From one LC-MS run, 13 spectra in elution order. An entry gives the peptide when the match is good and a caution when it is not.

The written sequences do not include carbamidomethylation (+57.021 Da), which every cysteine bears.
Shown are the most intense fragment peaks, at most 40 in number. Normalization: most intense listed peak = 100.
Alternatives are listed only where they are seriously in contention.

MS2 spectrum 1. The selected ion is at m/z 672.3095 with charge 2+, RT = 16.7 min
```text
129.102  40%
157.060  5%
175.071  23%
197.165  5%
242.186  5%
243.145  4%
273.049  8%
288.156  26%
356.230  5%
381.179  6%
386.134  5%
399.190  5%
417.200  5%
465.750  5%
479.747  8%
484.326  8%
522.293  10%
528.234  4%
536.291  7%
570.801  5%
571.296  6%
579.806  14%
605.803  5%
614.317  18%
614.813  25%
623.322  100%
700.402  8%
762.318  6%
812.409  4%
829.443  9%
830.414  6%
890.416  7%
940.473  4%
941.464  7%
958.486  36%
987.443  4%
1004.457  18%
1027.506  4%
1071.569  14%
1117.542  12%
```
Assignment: KLNKTDEEISS[Phospho]
Conf.: 0.85
Runners-up: KLNKTDEEIS[Phospho]S - 0.10
Bonds covered: 8 of 10 | Protein's organism: Mus musculus | Order taken from the database: K1-L2, T5-D6
What each peak is for the leading candidate:
y2-H3PO4	175.071
b2	242.186
int(NK)	243.145
y2	273.049
y3-H3PO4	288.156
b3	356.230
y3	386.134
y4-H3PO4	417.200
b8(2+)	479.747
b4	484.326
b9(2+)	536.291
b10-H2O(2+)	570.801
b10-NH3(2+)	571.296
b10(2+)	579.806
precursor-H3PO4(2+)	623.322
b6	700.402
y7-H3PO4	762.318
b7	829.443
y8-H3PO4	890.416
b8-H2O	940.473
b8-NH3	941.464
b8	958.486
y9-H3PO4	1004.457
b9	1071.569
y10-H3PO4	1117.542

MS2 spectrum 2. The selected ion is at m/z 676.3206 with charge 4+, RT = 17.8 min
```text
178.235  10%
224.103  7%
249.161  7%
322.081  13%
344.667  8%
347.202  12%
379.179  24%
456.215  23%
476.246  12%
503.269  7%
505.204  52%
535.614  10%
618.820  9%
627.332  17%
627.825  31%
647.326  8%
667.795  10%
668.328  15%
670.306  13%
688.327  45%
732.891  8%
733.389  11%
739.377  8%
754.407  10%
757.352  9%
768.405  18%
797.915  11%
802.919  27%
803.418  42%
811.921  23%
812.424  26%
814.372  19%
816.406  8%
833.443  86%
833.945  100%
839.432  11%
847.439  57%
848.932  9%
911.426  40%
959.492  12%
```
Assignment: KGGALREERPGAAGGGASAPGS[Phospho]PDETAR
Conf.: 0.90
Bonds covered: 7 of 27 | Protein's organism: Mus musculus | Order taken from the database: K1-G16, P20-S22, P23-D24, T26-R28
What each peak is:
int(PGS[Phospho])	322.081
y6(2+)	344.667
y3	347.202
y7-H3PO4(2+)	379.179
y9-H3PO4(2+)	456.215
y4	476.246
y9(2+)	505.204
y6	688.327
b16(2+)	732.891
b16(2+) 13C	733.389
y7-H3PO4	757.352
b17(2+)	768.405
b18-H2O(2+)	802.919
b18-H2O(2+) 13C	803.418
b18(2+)	811.921
b18(2+) 13C	812.424
y8-H3PO4	814.372
b19(2+)	847.439
y9-H3PO4	911.426

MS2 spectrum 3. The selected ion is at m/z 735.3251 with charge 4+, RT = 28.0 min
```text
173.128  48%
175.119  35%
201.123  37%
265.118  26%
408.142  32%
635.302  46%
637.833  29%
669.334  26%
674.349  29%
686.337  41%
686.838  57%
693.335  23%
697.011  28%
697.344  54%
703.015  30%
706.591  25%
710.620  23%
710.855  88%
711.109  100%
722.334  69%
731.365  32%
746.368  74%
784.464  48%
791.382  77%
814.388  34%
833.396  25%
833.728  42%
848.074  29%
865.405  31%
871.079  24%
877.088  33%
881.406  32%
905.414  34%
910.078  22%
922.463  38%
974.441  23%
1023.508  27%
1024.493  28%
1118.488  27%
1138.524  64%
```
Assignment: LSTS[Phospho]PATRDEAAS[Phospho]PGAKDTSLSSEGNTK
Conf.: 0.60
Runners-up: LST[Phospho]S[Phospho]PATRDEAASPGAKDTSLSSEGNTK - 0.05; LSTS[Phospho]PAT[Phospho]RDEAASPGAKDTSLSSEGNTK - 0.05; LSTSPAT[Phospho]RDEAAS[Phospho]PGAKDTSLSSEGNTK - 0.05
What each peak is for the leading candidate:
a2	173.128
b2	201.123
y6	635.302
y13(2+)	669.334
y7	722.334
y15(2+)	746.368
y9-NH3	905.414
y9	922.463
y10	1023.508
y11	1138.524

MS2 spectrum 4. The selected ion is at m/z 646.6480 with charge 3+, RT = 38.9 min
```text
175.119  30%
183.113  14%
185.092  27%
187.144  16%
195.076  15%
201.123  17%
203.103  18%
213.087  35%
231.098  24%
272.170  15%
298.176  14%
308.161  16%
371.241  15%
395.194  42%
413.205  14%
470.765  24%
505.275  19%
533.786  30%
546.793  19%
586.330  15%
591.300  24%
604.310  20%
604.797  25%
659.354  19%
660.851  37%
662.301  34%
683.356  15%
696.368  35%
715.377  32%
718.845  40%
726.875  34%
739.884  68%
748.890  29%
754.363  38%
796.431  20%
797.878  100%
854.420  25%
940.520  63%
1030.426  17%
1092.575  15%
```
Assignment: ETISAIDTS[Phospho]PKENTPVR
Conf.: 0.98
Bonds covered: 10 of 16 | Protein's organism: Mus musculus | Order taken from the database: E1-T2, D7-S9, P10-K11, N13-T14, P15-V16
What each peak is:
y1	175.119
int(IS-H2O)	183.113
int(IS)	201.123
a2	203.103
b2-H2O	213.087
b2	231.098
int(TPV)	298.176
y3	371.241
b4-H2O	413.205
y8(2+)	470.765
y9-H3PO4(2+)	505.275
y5	586.330
y11(2+)	662.301
y6	715.377
y12(2+)	718.845
y14-H3PO4(2+)	748.890
y13(2+)	754.363
y14(2+)	797.878
y15(2+)	854.420
y8	940.520

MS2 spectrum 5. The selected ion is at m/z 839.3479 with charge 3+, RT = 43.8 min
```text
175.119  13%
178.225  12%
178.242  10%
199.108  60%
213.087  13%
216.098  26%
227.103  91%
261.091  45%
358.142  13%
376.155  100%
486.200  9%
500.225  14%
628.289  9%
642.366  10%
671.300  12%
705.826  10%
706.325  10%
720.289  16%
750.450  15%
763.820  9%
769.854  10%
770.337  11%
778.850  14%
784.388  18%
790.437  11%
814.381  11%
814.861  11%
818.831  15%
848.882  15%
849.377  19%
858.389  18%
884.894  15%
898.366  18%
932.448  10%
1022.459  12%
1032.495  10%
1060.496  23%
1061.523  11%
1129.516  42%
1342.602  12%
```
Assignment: TNFHQRFES[Phospho]PDSQASAEQPEM
Conf.: 0.99
Bonds covered: 8 of 20 | Protein's organism: Mus musculus | Order taken from the database: T1-N2, F3-H4, F7-E8, S9-D11, Q13-Q18, P19-M21
What each peak is:
int(PE-CO)	199.108
int(PD)	213.087
b2	216.098
int(PE)	227.103
y2-H2O	261.091
y3-H2O	358.142
y3	376.155
y4-H2O	486.200
b4	500.225
b5	628.289
b11-H3PO4(2+)	671.300
b11(2+)	720.289
b12(2+)	763.820
b13-H3PO4(2+)	778.850
b6	784.388
b13-H2O(2+)	818.831
b15-NH3(2+)	898.366
b8	1060.496
b9-H3PO4	1129.516

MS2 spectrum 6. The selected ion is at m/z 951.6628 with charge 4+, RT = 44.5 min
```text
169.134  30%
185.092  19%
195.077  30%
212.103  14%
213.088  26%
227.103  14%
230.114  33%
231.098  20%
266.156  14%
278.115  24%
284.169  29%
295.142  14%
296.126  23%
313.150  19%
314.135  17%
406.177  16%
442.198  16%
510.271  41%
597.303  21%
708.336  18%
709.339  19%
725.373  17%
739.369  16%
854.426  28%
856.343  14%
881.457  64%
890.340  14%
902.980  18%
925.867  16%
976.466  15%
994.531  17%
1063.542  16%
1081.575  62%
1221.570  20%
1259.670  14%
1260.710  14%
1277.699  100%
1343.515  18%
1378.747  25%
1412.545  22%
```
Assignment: ETTQPETCDGHGCETVS[Phospho]PSNSATPVSLGVQSPEHK
Conf.: 0.55
Runners-up: ETTQPETCDGHGCETVSPS[Phospho]NSATPVSLGVQSPEHK - 0.10; ETTQPETCDGHGCET[Phospho]VSPSNSATPVSLGVQSPEHK - 0.05; ETT[Phospho]QPETCDGHGCETVSPSNSATPVSLGVQSPEHK - 0.05
What each peak is for the leading candidate:
int(PS)	185.092
int(TQ-H2O)	212.103
b2-H2O	213.088
int(PE)	227.103
int(TQ)	230.114
b2	231.098
y2	284.169
b3-H2O	314.135
b4-H2O	442.198
y4	510.271
y5	597.303
y6-NH3	708.336
y6	725.373
y8	881.457
y9	994.531
y10	1081.575
y12-H2O	1259.670
y12	1277.699
y13	1378.747

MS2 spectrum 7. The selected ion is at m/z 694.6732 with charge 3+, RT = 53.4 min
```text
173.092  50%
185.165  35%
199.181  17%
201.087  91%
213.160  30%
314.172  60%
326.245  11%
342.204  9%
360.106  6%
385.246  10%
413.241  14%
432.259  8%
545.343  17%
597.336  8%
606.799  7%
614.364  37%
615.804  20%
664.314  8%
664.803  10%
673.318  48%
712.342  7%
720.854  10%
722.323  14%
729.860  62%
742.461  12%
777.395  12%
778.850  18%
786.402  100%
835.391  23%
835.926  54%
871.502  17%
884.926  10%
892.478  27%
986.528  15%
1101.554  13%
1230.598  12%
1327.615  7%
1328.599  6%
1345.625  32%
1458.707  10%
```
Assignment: AELVLIDEDDEKS[Phospho]LREK
Conf.: 0.99
Bonds covered: 7 of 16 | Protein's organism: Mus musculus | Order taken from the database: A1-E2, I6-K12, R15-K17
What each peak is:
a2	173.092
int(LV-CO)	185.165
b2	201.087
int(LV)	213.160
b3	314.172
int(LVL)	326.245
int(ELV)	342.204
int(DED)	360.106
a4	385.246
b4	413.241
y3	432.259
y4	545.343
y5-H3PO4	614.364
y10-H3PO4(2+)	615.804
y11-H3PO4(2+)	673.318
y5	712.342
y12-H3PO4(2+)	729.860
y6-H3PO4	742.461
y12(2+)	778.850
y13-H3PO4(2+)	786.402
y13(2+)	835.391
y7-H3PO4	871.502
y14(2+)	884.926
y15-H3PO4(2+)	892.478
y8-H3PO4	986.528
y9-H3PO4	1101.554
y10-H3PO4	1230.598
y11-H3PO4	1345.625
y12-H3PO4	1458.707

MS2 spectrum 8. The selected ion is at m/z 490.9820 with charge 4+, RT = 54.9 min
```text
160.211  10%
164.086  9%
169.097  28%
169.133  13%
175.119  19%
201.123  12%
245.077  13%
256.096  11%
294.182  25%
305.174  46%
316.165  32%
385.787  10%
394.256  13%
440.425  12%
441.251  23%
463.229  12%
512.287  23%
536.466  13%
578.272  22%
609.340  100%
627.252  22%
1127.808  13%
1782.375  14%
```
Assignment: KQS[Phospho]GKAAEDEEVPAFFK
Conf.: 0.90
Bonds covered: 5 of 16 | Protein's organism: Mus musculus | Order taken from the database: K1-E11, F16-K17
What each peak is:
int(PA)	169.097
int(ED)	245.077
y2	294.182
y5(2+)	305.174
int(PAF)	316.165
y3	441.251
y4	512.287
b11-H3PO4(2+)	578.272
y5	609.340
b11(2+)	627.252

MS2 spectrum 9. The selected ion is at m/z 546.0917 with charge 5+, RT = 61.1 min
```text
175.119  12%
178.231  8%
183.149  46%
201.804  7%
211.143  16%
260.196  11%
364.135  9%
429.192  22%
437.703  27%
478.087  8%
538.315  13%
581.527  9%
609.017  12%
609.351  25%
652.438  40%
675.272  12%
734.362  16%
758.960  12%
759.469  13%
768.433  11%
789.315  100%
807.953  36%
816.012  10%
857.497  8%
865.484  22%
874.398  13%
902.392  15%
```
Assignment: SSNRDDNLPLTEAVRPKT[Phospho]PPVVIK
Conf.: 0.85
Runners-up: SSNRDDNLPLT[Phospho]EAVRPKTPPVVIK - 0.05
Bonds covered: 6 of 23 | Protein's organism: Mus musculus | Order taken from the database: S1-D6, P9-L10, T11-T18, P19-V22, I23-K24
What each peak is for the leading candidate:
int(LP-CO)	183.149
int(LP)	211.143
y2	260.196
y16(3+)	609.017
y6	652.438
b6	675.272
y14-H3PO4(2+)	758.960
b7	789.315
y14(2+)	807.953
a8	874.398
b8	902.392

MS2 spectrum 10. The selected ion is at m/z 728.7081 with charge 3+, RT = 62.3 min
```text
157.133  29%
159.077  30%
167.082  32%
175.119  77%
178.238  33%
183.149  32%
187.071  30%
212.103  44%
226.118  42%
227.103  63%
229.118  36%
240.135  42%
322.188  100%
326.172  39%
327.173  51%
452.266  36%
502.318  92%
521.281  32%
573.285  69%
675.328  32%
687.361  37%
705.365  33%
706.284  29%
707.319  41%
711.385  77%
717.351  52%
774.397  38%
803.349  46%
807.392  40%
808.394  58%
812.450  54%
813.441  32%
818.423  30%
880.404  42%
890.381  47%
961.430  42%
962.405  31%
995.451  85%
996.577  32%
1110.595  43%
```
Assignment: LDQKDLVLANLASPSS[Phospho]PAHK
Conf.: 0.95
Bonds covered: 9 of 19 | Protein's organism: Mus musculus | Order taken from the database: L1-D2, Q3-V7, L8-A9, S15-S16, P17-K20
What each peak is:
b2	229.118
y4	452.266
y5-H3PO4	521.281
y7-H3PO4	705.365
y6	706.284
y7	803.349
b7	812.450
y8	890.381
y9	961.430
b9	996.577
b10	1110.595

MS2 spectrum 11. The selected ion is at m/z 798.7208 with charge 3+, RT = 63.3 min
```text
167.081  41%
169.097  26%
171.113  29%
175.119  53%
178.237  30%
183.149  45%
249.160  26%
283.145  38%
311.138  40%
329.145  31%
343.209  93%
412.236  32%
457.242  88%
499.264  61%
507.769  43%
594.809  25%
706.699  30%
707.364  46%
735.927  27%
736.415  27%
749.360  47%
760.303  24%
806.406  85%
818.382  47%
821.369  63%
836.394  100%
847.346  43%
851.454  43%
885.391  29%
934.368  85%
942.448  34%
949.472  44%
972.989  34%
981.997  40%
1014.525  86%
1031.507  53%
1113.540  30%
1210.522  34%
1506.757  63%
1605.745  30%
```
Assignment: GLYPGSSKPSPIYISSYSS[Phospho]PAR
Conf.: 0.95
Bonds covered: 6 of 21 | Protein's organism: Mus musculus | Order taken from the database: G1-L2, Y3-I12, Y13-I14, Y17-S19, P20-A21
What each peak is:
int(PA)	169.097
b2	171.113
y1	175.119
int(PGSS)	329.145
y3	343.209
int(PGSSK)	457.242
y5-H3PO4	499.264
y7-H3PO4	749.360
y6	760.303
y8-H3PO4	836.394
y8	934.368
y9-H3PO4	949.472
y19-H3PO4(2+)	981.997
y10	1210.522
y14-H3PO4	1506.757

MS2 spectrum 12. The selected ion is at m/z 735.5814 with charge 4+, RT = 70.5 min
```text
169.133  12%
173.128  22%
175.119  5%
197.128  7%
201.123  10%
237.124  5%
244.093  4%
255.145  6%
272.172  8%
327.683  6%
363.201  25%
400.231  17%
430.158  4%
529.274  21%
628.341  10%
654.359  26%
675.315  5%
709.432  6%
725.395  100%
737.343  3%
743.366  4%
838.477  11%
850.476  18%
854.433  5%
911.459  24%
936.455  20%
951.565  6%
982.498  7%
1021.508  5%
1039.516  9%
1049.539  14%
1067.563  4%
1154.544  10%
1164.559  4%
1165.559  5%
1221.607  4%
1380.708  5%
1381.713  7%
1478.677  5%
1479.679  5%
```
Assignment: TYET[Phospho]PPPS[Phospho]PGLDPTFSNQPVPPDAVR
Conf.: 0.20
Runners-up: TYET[Phospho]PPPSPGLDPTFS[Phospho]NQPVPPDAVR - 0.05; TYETPPPS[Phospho]PGLDPTFS[Phospho]NQPVPPDAVR - 0.05
What each peak is for the leading candidate:
y1	175.119
a2	237.124
y6(2+)	327.683
y6	654.359
y8	850.476

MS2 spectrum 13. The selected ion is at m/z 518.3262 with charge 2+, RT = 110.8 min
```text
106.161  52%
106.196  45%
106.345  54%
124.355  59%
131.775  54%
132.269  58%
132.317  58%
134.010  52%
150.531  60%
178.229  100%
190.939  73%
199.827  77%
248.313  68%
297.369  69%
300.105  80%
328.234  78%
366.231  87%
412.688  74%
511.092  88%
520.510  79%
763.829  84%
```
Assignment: KKASVHLPR
Conf.: 0.60
What each peak is:
b3	328.234

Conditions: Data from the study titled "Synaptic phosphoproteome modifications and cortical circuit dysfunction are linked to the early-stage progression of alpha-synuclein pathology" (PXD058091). In terms of species, the sample is from Mus musculus. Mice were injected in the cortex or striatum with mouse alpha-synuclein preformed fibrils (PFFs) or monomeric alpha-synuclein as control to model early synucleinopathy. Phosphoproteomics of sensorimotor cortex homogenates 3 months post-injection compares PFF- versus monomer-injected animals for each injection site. Sample conditions: strain: C57; material: sensorimotor cortex homogenate; treatment: monomeric alpha-synuclein (control); time: 3 months post-injection; extract: phosphopeptide enrichment (PolyMAC). Digest: trypsin. Which instrument and fragmentation? Orbitrap Fusion Lumos and HCD.